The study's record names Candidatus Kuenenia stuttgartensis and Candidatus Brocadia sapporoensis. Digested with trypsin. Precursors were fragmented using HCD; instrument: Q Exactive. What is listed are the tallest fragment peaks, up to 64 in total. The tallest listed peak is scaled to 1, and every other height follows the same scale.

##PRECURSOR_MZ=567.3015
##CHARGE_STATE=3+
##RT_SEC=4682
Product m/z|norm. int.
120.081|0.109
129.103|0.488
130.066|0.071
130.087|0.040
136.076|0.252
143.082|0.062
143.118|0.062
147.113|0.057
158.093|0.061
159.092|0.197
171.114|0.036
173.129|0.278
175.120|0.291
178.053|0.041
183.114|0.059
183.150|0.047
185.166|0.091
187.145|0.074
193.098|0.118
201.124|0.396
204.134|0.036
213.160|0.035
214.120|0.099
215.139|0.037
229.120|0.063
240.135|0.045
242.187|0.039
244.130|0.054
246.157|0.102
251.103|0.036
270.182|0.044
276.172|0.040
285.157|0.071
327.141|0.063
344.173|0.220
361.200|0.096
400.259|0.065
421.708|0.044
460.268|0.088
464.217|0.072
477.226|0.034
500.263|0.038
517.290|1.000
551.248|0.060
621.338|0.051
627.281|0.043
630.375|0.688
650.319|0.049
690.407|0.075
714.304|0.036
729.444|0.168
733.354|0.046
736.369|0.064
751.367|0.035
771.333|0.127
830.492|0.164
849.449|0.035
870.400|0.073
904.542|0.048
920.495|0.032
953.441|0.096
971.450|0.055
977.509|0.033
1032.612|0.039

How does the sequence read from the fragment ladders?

With m/z 567.3015 and charge 3+, the precursor has a neutral mass of 1698.883 Da.

y ions: C-terminus first, starting mass water plus a proton (19.018):
y1 175.120: +156.102 = R
y2 361.200: +186.080 = W
y3 460.268: +99.068 = V
y4 517.290: +57.022 = G
y5 630.375: +113.085 = L/I
y6 729.444: +99.069 = V
y7 830.492: +101.048 = T
End of the y ladder to MH+: 869.40 = residues left unassigned

b series, reading in from the N-terminus, initial value a proton (1.007):
b 464.217: +463.210 = residues left unassigned
b 627.281: +163.064 = Y
b 771.333: +144.052 = possibly G + S (order not shown)
b 870.400: +99.067 = V
b 971.450: +101.050 = T

Reading, N- to C-terminus: [463.210 Da]Y[144.052 Da]VTVLGVWR (unresolved stretches are given as masses). Leu and Ile weigh the same, so both are written L.

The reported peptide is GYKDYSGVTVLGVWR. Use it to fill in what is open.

463.210 = GYKD (calculated 463.207)
144.052 = SG (calculated 144.053)
Total: 1698.873 Da calculated, 1698.883 Da from the precursor.

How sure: 99%
Peak identities:
- 136.076: Imm-Y
- 143.118: int LG-CO
- 158.093: y1-NH3
- 159.092: Imm-W
- 171.114: int LG
- 173.129: int VT-CO
- 175.120: y1
- 183.114: int VT-H2O
- 185.166: int VL-CO
- 193.098: a2
- 201.124: int VT
- 213.160: int VL
- 244.130: int KD
- 251.103: int YS
- 270.182: int VLG
- 344.173: y2-NH3
- 361.200: y2
- 460.268: y3
- 464.217: b4
- 477.226: b9-H2O²⁺
- 500.263: y4-NH3
- 517.290: y4
- 627.281: b5
- 630.375: y5
- 729.444: y6
- 771.333: b7
- 830.492: y7
- 870.400: b8
- 953.441: b9-H2O
- 971.450: b9